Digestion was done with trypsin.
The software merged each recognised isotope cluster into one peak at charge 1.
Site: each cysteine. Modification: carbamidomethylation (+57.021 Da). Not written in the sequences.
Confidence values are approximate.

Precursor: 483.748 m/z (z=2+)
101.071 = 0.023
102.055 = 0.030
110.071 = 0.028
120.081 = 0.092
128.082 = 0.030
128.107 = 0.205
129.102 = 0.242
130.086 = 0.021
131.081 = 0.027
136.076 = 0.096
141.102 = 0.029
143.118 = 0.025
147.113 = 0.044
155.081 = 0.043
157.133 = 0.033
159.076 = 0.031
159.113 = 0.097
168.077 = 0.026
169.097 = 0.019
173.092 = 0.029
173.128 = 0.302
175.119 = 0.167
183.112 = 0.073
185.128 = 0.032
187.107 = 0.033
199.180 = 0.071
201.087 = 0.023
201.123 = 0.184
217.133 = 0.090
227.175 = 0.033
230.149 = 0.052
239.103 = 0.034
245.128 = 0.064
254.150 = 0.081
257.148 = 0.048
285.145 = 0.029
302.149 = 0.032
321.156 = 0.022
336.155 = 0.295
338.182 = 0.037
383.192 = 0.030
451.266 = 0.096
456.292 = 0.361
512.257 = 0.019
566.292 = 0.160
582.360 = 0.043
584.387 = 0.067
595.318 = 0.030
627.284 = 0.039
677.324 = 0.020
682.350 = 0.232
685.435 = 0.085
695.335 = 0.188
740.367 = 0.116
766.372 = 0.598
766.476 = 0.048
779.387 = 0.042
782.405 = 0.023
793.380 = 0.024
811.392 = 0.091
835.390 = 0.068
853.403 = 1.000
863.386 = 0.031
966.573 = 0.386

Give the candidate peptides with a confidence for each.
ISAEDIYR (confidence 98%)

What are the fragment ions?
- 175.12: y1
- 338.18: y2
- 451.27: y3
- 566.29: y4
- 695.34: y5
- 766.37: y6
- 853.40: y7
- 201.12: b2
- 321.16: y2-NH3
- 677.32: y5-H2O
- 835.39: y7-H2O
- 183.11: b2-H2O
- 254.15: b3-H2O
- 383.19: b4-H2O
- 173.13: a2
- 131.08: internal-SA-CO
- 159.08: internal-SA
- 173.09: internal-AE-CO
- 201.09: internal-AE
- 102.06: imm E
- 136.08: imm Y

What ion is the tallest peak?
The m/z 853.403 peak is y7, meaning the last 7 residues (SAEDIYR), charge 1+.

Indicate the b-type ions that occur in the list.
b2.

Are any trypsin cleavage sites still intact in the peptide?
Zero missed sites.